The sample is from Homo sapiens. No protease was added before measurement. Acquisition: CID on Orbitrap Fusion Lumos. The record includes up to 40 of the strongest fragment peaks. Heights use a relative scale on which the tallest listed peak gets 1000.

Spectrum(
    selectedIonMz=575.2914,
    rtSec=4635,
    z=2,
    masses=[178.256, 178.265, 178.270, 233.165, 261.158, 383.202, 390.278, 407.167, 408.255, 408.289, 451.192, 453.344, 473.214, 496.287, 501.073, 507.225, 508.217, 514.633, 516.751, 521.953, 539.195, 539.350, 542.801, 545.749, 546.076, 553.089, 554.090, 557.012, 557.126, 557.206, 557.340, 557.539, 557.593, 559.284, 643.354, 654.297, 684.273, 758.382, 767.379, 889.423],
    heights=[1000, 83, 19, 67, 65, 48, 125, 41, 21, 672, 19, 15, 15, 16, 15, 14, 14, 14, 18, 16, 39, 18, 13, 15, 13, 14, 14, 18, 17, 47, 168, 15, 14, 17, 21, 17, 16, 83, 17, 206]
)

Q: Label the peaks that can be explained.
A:
- 383.20: y3
- 496.29: y4
- 643.35: y5
- 758.38: y6
- 889.42: y7
- 261.16: b2
- 507.23: b4
- 654.30: b5
- 767.38: b6
- 516.75: b8^2
- 233.17: a2

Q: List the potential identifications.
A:
1) FLMDFIHQV (confidence 0.99)

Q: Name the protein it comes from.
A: Nuclear pore complex protein Nup133 (NUP133, Q8WUM0), residues 610 to 618.

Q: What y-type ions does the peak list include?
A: y3, y4, y5, y6 and y7.

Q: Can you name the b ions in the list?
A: b2, b4, b5, b6 and b8.

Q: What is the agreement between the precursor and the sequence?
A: theoretical_mz=575.2917; error=-0.5 ppm.